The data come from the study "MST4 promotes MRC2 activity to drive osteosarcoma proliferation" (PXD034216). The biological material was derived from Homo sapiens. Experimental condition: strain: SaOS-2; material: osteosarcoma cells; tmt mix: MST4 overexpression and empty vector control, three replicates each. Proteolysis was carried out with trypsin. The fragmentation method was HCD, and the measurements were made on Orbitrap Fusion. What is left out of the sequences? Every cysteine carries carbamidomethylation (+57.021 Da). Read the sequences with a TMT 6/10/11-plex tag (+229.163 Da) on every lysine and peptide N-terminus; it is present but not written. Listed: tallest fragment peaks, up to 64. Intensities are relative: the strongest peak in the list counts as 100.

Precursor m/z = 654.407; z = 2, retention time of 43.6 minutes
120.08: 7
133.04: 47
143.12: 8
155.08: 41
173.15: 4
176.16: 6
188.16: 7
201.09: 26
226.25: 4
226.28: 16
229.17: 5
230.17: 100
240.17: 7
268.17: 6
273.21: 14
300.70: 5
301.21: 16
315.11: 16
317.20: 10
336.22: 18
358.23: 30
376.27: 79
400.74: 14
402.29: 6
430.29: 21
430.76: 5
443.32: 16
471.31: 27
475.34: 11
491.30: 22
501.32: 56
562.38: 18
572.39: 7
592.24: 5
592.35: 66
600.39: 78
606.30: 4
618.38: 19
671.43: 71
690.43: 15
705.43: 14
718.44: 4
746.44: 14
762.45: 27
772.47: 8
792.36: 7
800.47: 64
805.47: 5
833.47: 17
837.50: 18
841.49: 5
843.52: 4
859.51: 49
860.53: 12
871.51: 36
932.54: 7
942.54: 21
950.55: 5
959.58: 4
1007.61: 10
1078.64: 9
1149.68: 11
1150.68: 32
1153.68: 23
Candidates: {"AGIFQSVK": 0.99}
Mods: only the fixed ones
Elemental formula: C55[13C]8H104N12[15N]2O15
Monoisotopic mass: 1306.8015 Da
Matched intensity: 32%
Bond coverage: 7 of 7
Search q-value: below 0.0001
Explained peaks: 230.17 -> tag ion, 376.27 -> y1, 358.23 -> b2, 471.31 -> b3, 618.38 -> b4, 837.50 -> y5, 562.38 -> y3, 833.47 -> b6, 301.21 -> b1, 443.32 -> a3, 690.43 -> y4, 273.21 -> a1, 746.44 -> b5, 475.34 -> y2, 1007.61 -> y7, 932.54 -> b7, 120.08 -> imm(F), 805.47 -> a6, 718.44 -> a5